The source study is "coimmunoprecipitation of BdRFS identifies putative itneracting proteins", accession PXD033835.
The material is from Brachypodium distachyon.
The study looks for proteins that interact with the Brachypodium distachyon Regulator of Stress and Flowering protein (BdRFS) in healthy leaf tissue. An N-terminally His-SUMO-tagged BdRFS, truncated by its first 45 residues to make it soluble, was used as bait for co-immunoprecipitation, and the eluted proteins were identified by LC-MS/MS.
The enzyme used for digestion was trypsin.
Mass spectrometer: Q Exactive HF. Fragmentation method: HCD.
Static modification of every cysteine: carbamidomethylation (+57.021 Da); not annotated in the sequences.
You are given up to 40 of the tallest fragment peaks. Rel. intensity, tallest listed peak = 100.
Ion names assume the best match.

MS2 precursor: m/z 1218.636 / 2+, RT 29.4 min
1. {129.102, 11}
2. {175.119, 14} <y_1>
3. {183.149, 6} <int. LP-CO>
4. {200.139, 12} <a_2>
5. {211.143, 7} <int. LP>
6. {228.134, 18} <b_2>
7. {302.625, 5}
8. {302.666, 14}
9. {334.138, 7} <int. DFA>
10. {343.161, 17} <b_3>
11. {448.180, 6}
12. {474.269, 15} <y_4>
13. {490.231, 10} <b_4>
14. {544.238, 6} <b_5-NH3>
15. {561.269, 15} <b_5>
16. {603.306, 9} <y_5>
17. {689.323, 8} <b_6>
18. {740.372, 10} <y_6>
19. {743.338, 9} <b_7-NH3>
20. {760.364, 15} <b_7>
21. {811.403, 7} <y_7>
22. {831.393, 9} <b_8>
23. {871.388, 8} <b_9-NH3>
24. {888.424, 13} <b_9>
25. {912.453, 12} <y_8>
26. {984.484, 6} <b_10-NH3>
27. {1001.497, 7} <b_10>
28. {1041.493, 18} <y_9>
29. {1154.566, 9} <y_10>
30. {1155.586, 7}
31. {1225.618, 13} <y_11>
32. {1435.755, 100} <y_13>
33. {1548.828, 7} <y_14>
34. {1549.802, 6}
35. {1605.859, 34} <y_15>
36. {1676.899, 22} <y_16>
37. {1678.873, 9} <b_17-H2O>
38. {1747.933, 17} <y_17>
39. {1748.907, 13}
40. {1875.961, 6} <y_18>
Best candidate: NIDFAQAAGLPLAIETAHEGLER
Est. probability: 99%
PTMs: none
Chemical formula: C107H170N30O35
Bonds covered: 18 of 22
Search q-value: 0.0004
Protein's organism: Brachypodium distachyon
Measured neutral mass: 2435.257 Da